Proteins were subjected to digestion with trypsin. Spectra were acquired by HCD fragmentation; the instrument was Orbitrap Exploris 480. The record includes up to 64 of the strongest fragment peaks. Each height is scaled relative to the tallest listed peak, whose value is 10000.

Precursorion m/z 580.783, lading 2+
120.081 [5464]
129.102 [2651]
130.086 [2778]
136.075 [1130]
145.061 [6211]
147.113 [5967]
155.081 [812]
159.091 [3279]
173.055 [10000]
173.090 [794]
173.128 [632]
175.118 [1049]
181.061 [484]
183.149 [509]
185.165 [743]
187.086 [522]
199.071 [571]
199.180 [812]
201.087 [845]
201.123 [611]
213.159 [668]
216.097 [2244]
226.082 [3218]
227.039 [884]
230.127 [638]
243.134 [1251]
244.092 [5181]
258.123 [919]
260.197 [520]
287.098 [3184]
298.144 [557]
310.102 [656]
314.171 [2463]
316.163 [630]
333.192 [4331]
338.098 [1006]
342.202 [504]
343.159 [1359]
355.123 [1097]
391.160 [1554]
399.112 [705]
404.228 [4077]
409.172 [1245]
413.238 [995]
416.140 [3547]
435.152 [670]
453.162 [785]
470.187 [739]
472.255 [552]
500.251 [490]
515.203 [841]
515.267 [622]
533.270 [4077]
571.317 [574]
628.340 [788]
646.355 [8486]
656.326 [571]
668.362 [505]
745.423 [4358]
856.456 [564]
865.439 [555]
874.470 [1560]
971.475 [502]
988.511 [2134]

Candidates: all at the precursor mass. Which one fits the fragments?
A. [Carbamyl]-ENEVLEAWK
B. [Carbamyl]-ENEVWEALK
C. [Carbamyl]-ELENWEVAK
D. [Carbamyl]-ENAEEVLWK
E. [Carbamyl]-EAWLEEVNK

Option A, [Carbamyl]-ENEVLEAWK. b and y ions that find a matching peak: 12 for A, 10 for B, 3 for C, 6 for D and 4 for E.

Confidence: strong, 90%
Explained peaks: 147.11 is y1, 333.19 is y2, 404.23 is y3, 533.27 is y4, 646.36 is y5, 745.42 is y6, 874.47 is y7, 988.51 is y8, 173.06 is b1, 287.10 is b2, 416.14 is b3, 515.20 is b4, 129.10 is y1-H2O, 130.09 is y1-NH3, 316.16 is y2-NH3, 628.34 is y5-H2O, 856.46 is y7-H2O, 971.48 is y8-NH3, 399.11 is b3-NH3, 145.06 is a1, 173.09 is int EA-CO, 185.17 is int VL-CO, 201.09 is int EA, 213.16 is int VL, 216.10 is int NE-CO, 226.08 is int NE-H2O, 230.13 is int AW-CO, 243.13 is int LE, 244.09 is int NE, 258.12 is int AW, 314.17 is int LEA, 342.20 is int EVL, 343.16 is int NEV, 413.24 is int VLEA, 500.25 is int LEAW, 159.09 is imm W